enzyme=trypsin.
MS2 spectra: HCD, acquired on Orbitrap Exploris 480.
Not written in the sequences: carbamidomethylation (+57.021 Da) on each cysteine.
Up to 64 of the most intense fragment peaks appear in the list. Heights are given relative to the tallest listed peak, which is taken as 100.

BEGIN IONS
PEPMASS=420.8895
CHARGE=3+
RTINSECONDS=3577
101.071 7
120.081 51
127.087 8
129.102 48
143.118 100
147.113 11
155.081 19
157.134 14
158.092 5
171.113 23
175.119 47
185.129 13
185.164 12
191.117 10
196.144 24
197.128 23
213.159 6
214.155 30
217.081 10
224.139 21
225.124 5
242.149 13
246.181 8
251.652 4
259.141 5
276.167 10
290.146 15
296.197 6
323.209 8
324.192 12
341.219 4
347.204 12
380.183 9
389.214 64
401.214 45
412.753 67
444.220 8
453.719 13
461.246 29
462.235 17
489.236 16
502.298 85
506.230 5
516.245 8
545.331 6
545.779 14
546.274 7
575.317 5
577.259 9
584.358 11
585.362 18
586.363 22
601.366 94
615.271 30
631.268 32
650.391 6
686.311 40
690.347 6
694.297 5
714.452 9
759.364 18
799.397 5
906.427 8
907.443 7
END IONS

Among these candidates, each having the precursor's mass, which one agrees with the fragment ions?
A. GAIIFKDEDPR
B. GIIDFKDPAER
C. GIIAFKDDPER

Answer: C, GIIAFKDDPER.

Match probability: 0.99
Ion assignments: 175.119 y1 | 401.214 y3 | 516.245 y4 | 631.268 y5 | 759.364 y6 | 380.183 y6++ | 906.427 y7 | 453.719 y7++ | 489.236 y8++ | 545.779 y9++ | 171.113 b2 | 502.298 b5 | 158.092 y1-NH3 | 143.118 a2 | 462.235 int AFKD | 120.081 immonium F
Looks chimeric with: DRIDDALNATR, charge 3, m/z 420.55; its peaks: 276.167 y2 | 347.204 y3 | 461.246 y4 | 615.271 b5 | 686.311 b6 | 799.397 b7